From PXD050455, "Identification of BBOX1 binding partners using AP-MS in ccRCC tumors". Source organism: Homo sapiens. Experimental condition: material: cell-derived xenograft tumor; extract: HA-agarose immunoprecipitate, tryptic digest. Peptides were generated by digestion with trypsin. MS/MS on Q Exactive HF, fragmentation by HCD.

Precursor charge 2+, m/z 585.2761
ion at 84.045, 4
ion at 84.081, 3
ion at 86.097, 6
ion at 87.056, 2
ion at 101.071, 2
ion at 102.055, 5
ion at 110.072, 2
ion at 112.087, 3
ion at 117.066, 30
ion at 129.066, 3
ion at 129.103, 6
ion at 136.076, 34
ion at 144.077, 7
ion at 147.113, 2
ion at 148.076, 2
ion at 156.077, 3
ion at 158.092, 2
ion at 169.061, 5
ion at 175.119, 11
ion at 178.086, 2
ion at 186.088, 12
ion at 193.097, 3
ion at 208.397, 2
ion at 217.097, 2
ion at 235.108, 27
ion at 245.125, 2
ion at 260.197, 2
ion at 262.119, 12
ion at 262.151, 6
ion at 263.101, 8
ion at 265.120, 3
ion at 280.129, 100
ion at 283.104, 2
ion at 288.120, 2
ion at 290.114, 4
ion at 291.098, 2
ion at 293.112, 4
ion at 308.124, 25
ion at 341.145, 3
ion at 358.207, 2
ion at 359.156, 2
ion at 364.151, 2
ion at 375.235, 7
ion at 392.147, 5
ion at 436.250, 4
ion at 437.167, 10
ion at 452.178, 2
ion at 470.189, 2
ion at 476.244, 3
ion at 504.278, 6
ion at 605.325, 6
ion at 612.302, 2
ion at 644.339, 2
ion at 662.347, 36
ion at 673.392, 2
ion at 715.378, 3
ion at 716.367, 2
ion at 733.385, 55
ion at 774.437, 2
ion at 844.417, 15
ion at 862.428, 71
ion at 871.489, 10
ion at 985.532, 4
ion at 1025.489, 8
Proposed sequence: (cam)-SYEAGTEISR
Match confidence: strong
Elemental formula: C48H76N14O20; Calculated mass: 1168.5360 Da; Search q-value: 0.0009; Protein: Gamma-butyrobetaine dioxygenase (BBOX1, O75936); Position in protein: 351-360; Observed mass: 1168.538 Da; Order taken from the database: none
Assignments:
mz,ion
175.119,y1 +R
262.151,y2 +S
375.235,y3 +I
504.278,y4 +E
605.325,y5 +T
662.347,y6 +G
733.385,y7 +A
862.428,y8 +E
1025.489,y9 +Y
308.124,b2 +(cam)-SY
437.167,b3 +E
158.092,y1-NH3
245.125,y2-NH3
358.207,y3-NH3
644.339,y6-H2O
715.378,y7-H2O
844.417,y8-H2O
290.114,b2-H2O
117.066,a1
280.129,a2
101.071,internal-AG-CO
129.066,internal-AG
265.120,internal-YE-CO
288.120,internal-GTE
293.112,internal-YE
359.156,internal-EAGT
364.151,internal-YEA
84.045,imm E-H2O
86.097,imm L/I
102.055,imm E
112.087,imm R-NH3
136.076,imm Y